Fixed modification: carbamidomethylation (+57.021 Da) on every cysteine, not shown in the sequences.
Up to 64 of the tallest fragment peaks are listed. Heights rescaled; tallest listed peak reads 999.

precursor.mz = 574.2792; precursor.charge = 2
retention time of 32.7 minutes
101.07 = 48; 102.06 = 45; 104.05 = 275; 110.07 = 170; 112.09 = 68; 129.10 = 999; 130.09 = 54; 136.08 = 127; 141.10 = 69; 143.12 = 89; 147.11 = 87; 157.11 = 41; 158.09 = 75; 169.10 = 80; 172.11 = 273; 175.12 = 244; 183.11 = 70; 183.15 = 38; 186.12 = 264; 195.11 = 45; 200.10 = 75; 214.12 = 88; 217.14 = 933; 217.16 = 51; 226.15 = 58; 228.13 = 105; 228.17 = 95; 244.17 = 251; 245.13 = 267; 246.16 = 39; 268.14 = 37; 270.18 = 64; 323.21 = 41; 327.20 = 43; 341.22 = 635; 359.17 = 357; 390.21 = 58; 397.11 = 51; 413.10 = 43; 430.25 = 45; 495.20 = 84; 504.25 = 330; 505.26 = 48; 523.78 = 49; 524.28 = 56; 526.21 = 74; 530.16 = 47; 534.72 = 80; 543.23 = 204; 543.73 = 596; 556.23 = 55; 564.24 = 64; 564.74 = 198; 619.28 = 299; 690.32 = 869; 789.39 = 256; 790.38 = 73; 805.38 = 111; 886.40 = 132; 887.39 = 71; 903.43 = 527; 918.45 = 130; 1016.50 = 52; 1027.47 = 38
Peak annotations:
175.12,y(1) +R
246.16,y(2) +A
390.21,y(4) +SG
504.25,y(5) +N
619.28,y(6) +D
690.32,y(7) +A
789.39,y(8) +V
903.43,y(9) +N
245.13,b(2) +ML
359.17,b(3) +N
157.11,y(1)-18
158.09,y(1)-17
886.40,y(9)-17
217.14,a(2)
186.12,internal NV-28
214.12,internal NV
228.13,internal LN
327.20,internal LNV
104.05,M immonium
112.09,R-17 immonium
Peptide matches:
1. MLNVADNSGAR, probability 99%
Molecular formula: C45H78N16O17S | Calculated monoisotopic mass: 1146.5452 Da | Mass error: -1.1 ppm | Cleavages seen: 8 of 10 | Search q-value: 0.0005 | Peptide ends: one end was not made by the enzyme

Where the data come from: Peptides were produced with trypsin as the protease. Which instrument and fragmentation? Q Exactive HF and HCD.